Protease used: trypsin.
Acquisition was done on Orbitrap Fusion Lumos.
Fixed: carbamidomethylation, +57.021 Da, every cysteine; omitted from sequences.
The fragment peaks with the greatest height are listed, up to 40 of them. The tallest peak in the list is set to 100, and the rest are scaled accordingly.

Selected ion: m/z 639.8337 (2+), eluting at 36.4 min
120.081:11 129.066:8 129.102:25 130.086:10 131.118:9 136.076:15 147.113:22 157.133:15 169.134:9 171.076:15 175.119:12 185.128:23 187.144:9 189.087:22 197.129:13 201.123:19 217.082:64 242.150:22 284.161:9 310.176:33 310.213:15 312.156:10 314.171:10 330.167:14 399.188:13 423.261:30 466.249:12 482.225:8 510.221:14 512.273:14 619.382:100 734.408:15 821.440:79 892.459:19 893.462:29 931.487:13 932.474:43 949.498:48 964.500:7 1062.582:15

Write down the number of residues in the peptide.
11 residues long.

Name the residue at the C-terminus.
Lysine [K].

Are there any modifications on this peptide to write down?
None to report.

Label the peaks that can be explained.
y1 +K (147.11), y2 +Y (310.18), y3 +L (423.26), y5 +PV (619.38), y6 +D (734.41), y7 +S (821.44), y8 +Q (949.50), y9 +I (1062.58), b2 +TD (217.08), b3 +I (330.17), y1-H2O (129.10), y1-NH3 (130.09), y8-H2O (931.49), y8-NH3 (932.47), y8-H2O(2+) (466.25), b3-H2O (312.16), a2 (189.09), internal-PV-CO (169.13), internal-PV (197.13), internal-IQ (242.15), internal-PVL (310.21), internal-SDPV (399.19), imm(Y) (136.08)

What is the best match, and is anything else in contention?
  TDIQSDPVLYK - firm

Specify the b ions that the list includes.
b2 and b3.

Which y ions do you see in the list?
y1, y2, y3, y5, y6, y7, y8 and y9.

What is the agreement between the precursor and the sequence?
The m/z calculates to 639.8324, so the error is +2.0 ppm.